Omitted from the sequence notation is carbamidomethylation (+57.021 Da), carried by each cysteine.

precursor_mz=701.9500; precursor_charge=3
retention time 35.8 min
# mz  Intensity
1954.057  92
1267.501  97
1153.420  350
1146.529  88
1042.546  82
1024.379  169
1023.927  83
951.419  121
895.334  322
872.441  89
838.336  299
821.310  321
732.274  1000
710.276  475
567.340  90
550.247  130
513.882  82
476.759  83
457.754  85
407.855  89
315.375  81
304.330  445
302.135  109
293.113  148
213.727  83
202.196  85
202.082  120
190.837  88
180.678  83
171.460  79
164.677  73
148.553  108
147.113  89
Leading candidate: CRDNGEYEEIQCDSNSK [almost certain, 99%]
Mods: only the fixed ones
Error: +0.6 ppm
Intensity explained: 62%
Precursor neutral mass: 2102.828 Da
Residues the ladder does not order: C1-E6, D13-S16
Peak assignments: [(147.113, "y1"), (202.082, "int SN"), (293.113, "b5-H2O++"), (550.247, "y5"), (710.276, "y6"), (732.274, "b6"), (821.310, "y7-NH3"), (838.336, "y7"), (895.334, "b7"), (951.419, "y8"), (1024.379, "b8"), (1153.420, "b9")]

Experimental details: The digesting enzyme was trypsin. For these measurements the instrument was Q Exactive.